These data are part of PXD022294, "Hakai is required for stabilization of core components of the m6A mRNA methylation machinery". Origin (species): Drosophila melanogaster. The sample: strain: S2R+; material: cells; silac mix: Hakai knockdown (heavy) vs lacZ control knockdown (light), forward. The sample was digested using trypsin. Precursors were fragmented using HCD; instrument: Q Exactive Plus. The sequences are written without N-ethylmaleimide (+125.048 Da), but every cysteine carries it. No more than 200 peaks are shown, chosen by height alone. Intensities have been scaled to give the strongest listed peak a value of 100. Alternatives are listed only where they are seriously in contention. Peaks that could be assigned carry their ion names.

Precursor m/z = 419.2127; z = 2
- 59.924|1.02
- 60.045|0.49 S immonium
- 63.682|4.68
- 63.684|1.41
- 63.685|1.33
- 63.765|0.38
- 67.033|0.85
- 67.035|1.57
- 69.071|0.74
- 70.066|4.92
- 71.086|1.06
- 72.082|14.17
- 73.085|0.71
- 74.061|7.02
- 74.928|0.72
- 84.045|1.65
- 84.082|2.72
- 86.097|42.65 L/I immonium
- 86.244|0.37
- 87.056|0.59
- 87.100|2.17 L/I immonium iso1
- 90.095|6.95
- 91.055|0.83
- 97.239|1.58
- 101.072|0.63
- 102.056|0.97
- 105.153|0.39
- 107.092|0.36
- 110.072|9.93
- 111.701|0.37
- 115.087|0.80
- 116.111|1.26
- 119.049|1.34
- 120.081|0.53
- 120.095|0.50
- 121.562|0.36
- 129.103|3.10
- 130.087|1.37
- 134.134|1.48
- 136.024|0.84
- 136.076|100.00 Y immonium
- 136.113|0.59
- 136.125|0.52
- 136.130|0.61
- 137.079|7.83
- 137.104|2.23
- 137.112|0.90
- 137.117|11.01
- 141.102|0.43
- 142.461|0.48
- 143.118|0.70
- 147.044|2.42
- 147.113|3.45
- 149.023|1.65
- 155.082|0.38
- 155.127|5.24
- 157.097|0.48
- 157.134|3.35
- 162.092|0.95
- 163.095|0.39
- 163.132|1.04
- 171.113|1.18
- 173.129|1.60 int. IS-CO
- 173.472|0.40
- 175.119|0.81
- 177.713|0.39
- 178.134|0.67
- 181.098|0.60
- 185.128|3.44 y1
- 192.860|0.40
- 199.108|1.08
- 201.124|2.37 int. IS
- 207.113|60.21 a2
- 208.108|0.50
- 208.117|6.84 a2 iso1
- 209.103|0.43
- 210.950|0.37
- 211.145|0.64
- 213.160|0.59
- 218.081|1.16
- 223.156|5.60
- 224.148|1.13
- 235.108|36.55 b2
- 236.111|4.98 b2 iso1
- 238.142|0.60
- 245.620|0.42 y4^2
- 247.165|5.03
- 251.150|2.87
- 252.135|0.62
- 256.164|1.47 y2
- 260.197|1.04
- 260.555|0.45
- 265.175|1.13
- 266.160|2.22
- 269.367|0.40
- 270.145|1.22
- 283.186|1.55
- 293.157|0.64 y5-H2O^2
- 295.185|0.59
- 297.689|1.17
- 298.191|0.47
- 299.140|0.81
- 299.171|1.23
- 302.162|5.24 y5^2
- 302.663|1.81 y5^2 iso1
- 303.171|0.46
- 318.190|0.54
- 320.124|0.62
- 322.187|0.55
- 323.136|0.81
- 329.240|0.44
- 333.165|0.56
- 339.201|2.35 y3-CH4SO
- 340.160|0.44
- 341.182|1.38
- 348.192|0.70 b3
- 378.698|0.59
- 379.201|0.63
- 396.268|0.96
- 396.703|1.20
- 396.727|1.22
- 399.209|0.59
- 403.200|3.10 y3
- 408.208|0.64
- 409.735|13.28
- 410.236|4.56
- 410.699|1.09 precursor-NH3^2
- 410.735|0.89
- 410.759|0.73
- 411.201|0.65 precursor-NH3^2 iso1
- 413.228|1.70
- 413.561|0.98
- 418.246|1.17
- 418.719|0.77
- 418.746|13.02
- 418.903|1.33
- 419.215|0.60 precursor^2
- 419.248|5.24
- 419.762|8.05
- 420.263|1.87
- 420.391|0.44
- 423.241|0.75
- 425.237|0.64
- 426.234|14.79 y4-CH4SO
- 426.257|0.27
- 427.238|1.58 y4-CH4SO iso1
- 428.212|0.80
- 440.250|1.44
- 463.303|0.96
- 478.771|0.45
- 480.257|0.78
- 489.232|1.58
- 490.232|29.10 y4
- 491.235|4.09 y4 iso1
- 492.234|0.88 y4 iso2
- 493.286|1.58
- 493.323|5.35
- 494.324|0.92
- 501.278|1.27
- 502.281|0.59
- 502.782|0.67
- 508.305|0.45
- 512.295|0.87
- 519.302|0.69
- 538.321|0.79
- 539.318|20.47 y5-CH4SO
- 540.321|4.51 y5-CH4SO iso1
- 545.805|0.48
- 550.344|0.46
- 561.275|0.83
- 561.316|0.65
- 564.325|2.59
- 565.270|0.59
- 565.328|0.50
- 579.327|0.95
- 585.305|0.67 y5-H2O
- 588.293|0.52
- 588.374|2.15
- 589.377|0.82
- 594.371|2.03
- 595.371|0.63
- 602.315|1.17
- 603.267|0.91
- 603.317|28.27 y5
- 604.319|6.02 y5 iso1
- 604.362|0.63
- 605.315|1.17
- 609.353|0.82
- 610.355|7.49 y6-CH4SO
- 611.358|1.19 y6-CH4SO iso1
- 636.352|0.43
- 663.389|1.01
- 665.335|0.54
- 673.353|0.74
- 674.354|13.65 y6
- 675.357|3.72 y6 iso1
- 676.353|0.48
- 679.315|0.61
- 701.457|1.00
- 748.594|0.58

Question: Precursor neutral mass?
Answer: 836.411 Da, from (m/z − 1.00728) × 2.

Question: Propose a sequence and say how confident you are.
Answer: YAISM[Oxidation]AR[Label:13C(6)15N(4)]
P(correct): 99%
Also possible: none in contention